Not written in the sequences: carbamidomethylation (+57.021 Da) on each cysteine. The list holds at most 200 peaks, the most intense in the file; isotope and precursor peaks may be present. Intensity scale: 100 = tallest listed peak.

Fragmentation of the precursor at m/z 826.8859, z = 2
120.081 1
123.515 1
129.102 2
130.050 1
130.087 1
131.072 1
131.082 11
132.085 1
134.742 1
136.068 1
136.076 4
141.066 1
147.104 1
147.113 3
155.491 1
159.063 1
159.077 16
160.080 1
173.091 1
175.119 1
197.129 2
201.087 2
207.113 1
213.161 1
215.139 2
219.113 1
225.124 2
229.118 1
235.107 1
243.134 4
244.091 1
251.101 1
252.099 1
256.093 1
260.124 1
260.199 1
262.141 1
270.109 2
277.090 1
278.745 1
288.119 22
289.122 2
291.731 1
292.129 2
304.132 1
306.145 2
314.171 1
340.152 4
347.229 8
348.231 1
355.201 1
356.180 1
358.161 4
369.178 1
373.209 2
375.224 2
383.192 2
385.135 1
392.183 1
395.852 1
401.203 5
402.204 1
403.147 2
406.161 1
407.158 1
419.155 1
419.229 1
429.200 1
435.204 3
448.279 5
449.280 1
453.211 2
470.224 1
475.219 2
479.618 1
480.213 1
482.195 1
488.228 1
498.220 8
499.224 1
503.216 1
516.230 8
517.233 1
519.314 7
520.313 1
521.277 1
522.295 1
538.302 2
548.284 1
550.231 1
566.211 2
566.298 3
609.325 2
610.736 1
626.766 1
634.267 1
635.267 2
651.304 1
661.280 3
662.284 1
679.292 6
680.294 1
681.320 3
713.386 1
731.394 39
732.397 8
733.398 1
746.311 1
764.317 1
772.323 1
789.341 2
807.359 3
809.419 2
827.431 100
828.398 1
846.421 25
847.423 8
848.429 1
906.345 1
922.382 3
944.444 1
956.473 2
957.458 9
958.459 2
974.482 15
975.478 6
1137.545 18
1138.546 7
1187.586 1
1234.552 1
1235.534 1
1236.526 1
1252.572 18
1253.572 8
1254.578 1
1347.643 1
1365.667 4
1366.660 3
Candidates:
- SAELDYQDPDATSLK: 0.99
Modified residues: none
Molecular formula: C70H109N17O29
Precursor mass error: -0.3 ppm
Explained intensity: 68%
Cleavages seen: 12 of 14
Protein: Chromodomain-helicase-DNA-binding protein 1-like (CHD1L, Q86WJ1)
Precursor neutral mass: 1651.757 Da
Order not shown by the fragments: S1-A2, P9-D10
What each peak is: 147.11: y1, 260.20: y2, 347.23: y3, 448.28: y4, 519.31: y5, 731.39: y7, 846.42: y8, 974.48: y9, 1137.55: y10, 1252.57: y11, 1365.67: y12, 159.08: b2, 288.12: b3, 401.20: b4, 516.23: b5, 679.29: b6, 807.36: b7, 922.38: b8, 129.10: y1-18, 130.09: y1-17, 713.39: y7-18, 956.47: y9-18, 957.46: y9-17, 1234.55: y11-18, 1235.53: y11-17, 1347.64: y12-18, 141.07: b2-18, 270.11: b3-18, 383.19: b4-18, 498.22: b5-18, 661.28: b6-18, 789.34: b7-18, 131.08: a2, 260.12: a3, 373.21: a4, 651.30: a6, 173.09: internal AT, 201.09: internal AE, 215.14: internal EL-28, 225.12: internal EL-18, 229.12: internal LD, 243.13: internal EL, 244.09: internal QD, 292.13: internal YQ, 314.17: internal AEL, 340.15: internal ELD-18, 358.16: internal ELD, 392.18: internal LDY, 407.16: internal DYQ, 429.20: internal AELD, 136.08: Imm-Y, 132.09: a2 isotope, 160.08: b2 isotope, 289.12: b3 isotope, 348.23: y3 isotope, 402.20: b4 isotope, 449.28: y4 isotope, 499.22: b5-18 isotope, 517.23: b5 isotope, 520.31: y5 isotope, 662.28: b6-18 isotope, 680.29: b6 isotope, 732.40: y7 isotope, 733.40: y7 2nd isotope, 847.42: y8 isotope, 848.43: y8 2nd isotope, 958.46: y9-17 isotope, 975.48: y9 isotope, 1138.55: y10 isotope, 1253.57: y11 isotope, 1254.58: y11 2nd isotope, 1366.66: y12 isotope

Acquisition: organism=Homo sapiens. The data were collected using HCD fragmentation.